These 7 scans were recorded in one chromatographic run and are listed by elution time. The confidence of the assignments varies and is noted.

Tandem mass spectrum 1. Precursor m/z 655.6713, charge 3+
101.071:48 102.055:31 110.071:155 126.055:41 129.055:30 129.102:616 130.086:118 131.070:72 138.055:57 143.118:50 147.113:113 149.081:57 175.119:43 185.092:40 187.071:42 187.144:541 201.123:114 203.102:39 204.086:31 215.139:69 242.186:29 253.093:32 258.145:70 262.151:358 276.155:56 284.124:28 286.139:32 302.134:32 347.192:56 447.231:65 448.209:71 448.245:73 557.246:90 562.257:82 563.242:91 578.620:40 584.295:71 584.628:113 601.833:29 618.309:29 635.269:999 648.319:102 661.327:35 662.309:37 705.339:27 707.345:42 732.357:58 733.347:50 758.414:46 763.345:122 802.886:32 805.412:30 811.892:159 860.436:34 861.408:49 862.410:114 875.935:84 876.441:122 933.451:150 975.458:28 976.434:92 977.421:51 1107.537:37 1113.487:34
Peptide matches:
1) TLK[Lactyl]GETTTKAVDAETAEK | 25%
2) TLKGETTTK[Lactyl]AVDAETAEK | 15%
Too few site-determining ions to place the modification firmly.
Fragment annotation under the best match:
- y1-H2O, 129.102
- a2, 187.144
- y9, 933.451
- y7, 763.345
- y16++ 13C, 876.441
- y1-NH3, 130.086
- y8, 862.410
- y1, 147.113
- y6, 648.319
- y16++, 875.935
- b5-NH3, 584.295
- y2-H2O, 258.145
- b2, 215.139
- y2, 276.155
- y3, 347.192
- int(AET), 302.134
- int(AVD), 286.139
- immonium E, 102.055
- b11++, 601.833
- int(AET-H2O), 284.124

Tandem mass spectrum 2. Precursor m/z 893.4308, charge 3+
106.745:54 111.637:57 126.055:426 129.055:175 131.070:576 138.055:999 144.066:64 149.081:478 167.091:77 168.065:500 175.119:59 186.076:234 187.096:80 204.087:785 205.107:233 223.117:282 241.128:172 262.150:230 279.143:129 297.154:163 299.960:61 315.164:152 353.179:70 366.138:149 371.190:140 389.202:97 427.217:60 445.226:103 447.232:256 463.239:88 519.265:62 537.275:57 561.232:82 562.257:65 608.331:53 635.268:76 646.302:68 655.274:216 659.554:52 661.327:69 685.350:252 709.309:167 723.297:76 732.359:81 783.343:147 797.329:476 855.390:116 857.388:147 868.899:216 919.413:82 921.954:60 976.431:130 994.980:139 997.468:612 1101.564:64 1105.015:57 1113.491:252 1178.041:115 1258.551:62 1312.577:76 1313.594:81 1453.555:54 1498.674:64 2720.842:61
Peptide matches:
1) PAQFQAALDEYEELNVWQVNASR | 35%
2) IADPEHDHTGFLTEYVATRWYR with an M+1 precursor | 15%
The fragments do not clearly separate these candidates.
Fragment annotation under the best match:
- y4, 447.232
- y2, 262.150
- y14++, 868.899
- b3, 297.154
- b3-H2O, 279.143
- y1, 175.119
- y9++, 537.275

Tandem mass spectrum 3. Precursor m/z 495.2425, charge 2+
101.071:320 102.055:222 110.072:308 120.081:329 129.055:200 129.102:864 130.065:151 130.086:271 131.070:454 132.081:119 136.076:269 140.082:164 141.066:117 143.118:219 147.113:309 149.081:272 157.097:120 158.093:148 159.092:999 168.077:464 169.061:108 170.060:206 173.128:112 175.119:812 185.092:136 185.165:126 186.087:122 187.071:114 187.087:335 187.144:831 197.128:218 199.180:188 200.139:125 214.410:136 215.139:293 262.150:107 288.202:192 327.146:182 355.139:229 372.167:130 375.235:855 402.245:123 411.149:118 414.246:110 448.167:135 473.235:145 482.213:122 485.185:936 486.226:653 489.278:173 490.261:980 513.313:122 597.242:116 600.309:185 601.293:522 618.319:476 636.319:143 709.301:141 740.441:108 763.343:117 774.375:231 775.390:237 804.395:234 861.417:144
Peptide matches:
1) QGWQN[Deamidated]SIR | 98%
Fragment annotation:
- immonium W, 159.092
- y4, 490.261
- y3, 375.235
- y1, 175.119
- y5-NH3, 601.293
- y5, 618.319
- b2-H2O, 168.077
- a1, 101.071
- y6, 804.395
- b3-NH3, 355.139
- y2, 288.202
- y5-H2O, 600.309
- a2, 158.093
- y4-NH3, 473.235
- y7, 861.417
- b3, 372.167
- b2, 186.087
- b4-H2O, 482.213
- b5-H2O, 597.242
- b2-NH3, 169.061

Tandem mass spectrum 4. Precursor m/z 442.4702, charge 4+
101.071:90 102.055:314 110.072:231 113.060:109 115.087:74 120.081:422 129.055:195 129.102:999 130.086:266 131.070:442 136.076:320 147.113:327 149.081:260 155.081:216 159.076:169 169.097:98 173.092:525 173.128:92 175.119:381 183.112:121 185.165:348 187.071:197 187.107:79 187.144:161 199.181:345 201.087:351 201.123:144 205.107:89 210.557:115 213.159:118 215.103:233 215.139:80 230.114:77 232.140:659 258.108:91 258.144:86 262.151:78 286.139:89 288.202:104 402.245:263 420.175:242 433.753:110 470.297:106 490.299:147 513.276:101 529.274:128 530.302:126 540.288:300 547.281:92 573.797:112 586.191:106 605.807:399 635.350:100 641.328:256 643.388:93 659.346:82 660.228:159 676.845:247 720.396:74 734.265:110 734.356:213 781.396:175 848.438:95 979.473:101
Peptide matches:
1) AEVDAAMAARPHSIDGR | 99%
Fragment annotation:
- y2, 232.140
- a2, 173.092
- y11++, 605.807
- y1, 175.119
- b2, 201.087
- immonium E, 102.055
- y10++, 540.288
- y12++, 641.328
- y13++, 676.845
- immonium H, 110.072
- y14++, 734.356
- y7, 781.396
- y5-H2O, 529.274
- y5, 547.281
- int(DAA), 258.108
- int(VDA), 286.139

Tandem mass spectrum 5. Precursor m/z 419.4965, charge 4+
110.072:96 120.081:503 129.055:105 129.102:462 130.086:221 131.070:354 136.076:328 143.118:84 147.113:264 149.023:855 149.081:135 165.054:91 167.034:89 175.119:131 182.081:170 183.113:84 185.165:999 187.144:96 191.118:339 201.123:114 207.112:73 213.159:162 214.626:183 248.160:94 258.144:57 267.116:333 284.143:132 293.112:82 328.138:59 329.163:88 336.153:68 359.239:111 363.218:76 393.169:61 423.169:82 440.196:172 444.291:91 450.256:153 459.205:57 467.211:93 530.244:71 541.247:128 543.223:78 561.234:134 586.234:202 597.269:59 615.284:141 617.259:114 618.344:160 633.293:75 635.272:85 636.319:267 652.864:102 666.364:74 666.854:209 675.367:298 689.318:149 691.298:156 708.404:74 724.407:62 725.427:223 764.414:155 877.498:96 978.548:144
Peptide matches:
1) LVINGK[Lactyl]TLKGETTTK | 70%
Fragment annotation:
- a2, 185.165
- y1-H2O, 129.102
- y12++, 675.367
- y6, 636.319
- y1, 147.113
- y1-NH3, 130.086
- y12-NH3++, 666.854
- b2, 213.159
- y11++, 618.344
- y7, 764.414
- y4, 450.256
- y9, 978.548
- y8, 877.498
- y2, 248.160
- y12-H2O++, 666.364

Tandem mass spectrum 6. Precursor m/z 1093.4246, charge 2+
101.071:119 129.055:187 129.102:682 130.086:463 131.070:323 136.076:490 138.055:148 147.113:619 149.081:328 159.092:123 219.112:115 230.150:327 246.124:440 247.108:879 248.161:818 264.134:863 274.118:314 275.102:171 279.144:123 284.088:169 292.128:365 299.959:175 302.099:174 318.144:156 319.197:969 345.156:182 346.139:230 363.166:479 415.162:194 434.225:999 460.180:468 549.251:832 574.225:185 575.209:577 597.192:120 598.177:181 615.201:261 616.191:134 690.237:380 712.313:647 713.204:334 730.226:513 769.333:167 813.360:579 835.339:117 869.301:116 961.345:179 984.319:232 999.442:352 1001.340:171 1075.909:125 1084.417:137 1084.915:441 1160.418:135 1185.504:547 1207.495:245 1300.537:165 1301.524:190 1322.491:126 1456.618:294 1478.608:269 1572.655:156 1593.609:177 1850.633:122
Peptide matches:
1) QYANDNGVDGEWTYDDATK with an aluminium ion in place of three protons (+23.958 Da) (unlocalised) | 90%
Fragment annotation:
- y4, 434.225
- y3, 319.197
- a2, 264.134
- y5, 549.251
- y2, 248.161
- y1-H2O, 129.102
- y6, 712.313
- y1, 147.113
- y7, 813.360
- y10, 1185.504
- immonium Y, 136.076
- b3, 363.166
- b4-NH3, 460.180
- y1-NH3, 130.086
- p-NH3++, 1084.915
- b2, 292.128
- y8, 999.442
- b6-NH3, 713.204
- y2-H2O, 230.150
- b2-H2O, 274.118
- y13, 1456.618
- b9-NH3, 984.319
- b3-NH3, 346.139
- b3-H2O, 345.156
- b5-H2O, 598.177
- int(DGE), 302.099
- b2-NH3, 275.102
- int(DGE-H2O), 284.088
- y11, 1300.537
- p-H2O++, 1084.417
- b5, 616.191
- immonium W, 159.092
- b16-NH3, 1850.633
- a1, 101.071
- b8-NH3, 869.301

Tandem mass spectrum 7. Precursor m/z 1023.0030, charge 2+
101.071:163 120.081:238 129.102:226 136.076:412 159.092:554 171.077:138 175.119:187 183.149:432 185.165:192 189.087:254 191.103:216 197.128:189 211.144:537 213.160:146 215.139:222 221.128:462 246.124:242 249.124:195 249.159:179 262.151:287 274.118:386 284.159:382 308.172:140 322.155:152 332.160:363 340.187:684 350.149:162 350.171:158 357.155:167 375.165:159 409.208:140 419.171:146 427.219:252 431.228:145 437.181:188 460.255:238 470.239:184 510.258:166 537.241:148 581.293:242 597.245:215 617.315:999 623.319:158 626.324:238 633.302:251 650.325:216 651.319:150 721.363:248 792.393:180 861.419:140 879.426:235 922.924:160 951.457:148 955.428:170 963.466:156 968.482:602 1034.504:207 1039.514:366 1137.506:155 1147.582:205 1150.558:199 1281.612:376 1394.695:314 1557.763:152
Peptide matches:
1) LTSWYLNQAGGDLGHLASAA | 90%
Fragment annotation:
- y11, 968.482
- immonium W, 159.092
- immonium Y, 136.076
- b3-H2O, 284.159
- y14, 1281.612
- y12, 1039.514
- y15, 1394.695
- b5-H2O, 633.302
- y7, 626.324
- b2, 215.139
- y13-NH3, 1150.558
- b2-H2O, 197.128
- int(SWY), 437.181
- b4-H2O, 470.239
- int(TSW-H2O), 357.155
- immonium Q, 101.071
- int(TSW), 375.165
- a5, 623.319
- y16, 1557.763
- b5, 651.319
- int(SWY-H2O), 419.171
- int(LGH), 308.172
- b7-NH3, 861.419

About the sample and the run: The sample material stems from Homo sapiens. The proteins had been digested by trypsin. Spectra were acquired by HCD fragmentation; the instrument was Q Exactive HF.